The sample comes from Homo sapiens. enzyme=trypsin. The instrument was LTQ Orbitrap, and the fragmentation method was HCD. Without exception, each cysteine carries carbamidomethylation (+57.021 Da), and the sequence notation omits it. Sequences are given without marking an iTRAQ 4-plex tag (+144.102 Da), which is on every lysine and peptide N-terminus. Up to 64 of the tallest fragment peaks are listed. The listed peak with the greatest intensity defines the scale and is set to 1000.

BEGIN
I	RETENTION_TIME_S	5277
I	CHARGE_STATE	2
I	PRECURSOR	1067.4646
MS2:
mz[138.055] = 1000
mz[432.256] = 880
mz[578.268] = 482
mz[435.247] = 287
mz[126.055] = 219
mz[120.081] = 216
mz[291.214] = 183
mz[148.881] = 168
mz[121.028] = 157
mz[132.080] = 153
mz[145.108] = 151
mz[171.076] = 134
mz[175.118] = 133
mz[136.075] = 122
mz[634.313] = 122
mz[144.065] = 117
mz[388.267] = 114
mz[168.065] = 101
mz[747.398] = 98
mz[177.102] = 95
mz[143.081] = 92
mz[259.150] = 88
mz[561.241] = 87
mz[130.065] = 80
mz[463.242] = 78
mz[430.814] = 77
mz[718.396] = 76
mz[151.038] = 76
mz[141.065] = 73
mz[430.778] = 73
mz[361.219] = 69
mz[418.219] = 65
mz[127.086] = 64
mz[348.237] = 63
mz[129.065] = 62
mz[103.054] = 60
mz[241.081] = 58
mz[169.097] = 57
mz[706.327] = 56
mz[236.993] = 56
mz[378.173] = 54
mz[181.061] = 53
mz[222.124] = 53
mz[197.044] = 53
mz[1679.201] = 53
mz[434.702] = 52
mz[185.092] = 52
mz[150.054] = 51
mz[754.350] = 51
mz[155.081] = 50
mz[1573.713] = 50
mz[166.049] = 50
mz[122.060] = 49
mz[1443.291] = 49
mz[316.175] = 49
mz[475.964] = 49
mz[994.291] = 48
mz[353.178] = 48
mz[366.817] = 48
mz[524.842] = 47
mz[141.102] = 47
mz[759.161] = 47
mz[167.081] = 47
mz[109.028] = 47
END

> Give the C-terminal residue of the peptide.
Arginine, written R.

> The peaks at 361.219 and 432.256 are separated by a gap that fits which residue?
Gap: 71.037 | Match: alanine (A) | Residue mass: 71.037

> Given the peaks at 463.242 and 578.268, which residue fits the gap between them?
The observed gap, 115.026, agrees with the residue mass of aspartate (D), 115.027.

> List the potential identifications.
NGFDQCDYGWLSDASVR
Reliability: 90%

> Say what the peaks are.
y4: 432.256
b4: 578.268
a3: 435.247
Imm-F: 120.081
tag ion: 145.108
y1: 175.118
Imm-Y: 136.075
y6: 634.313
y7: 747.398
b1: 259.150
b4-NH3: 561.241
b3: 463.242
y3: 361.219
b5: 706.327
b2: 316.175

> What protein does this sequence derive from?
Versican core protein (VCAN, P13611), residues 289 to 305.

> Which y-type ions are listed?
y1, y3, y4, y6 and y7.

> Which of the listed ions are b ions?
b1, b2, b3, b4 and b5.

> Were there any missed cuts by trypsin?
The peptide contains none.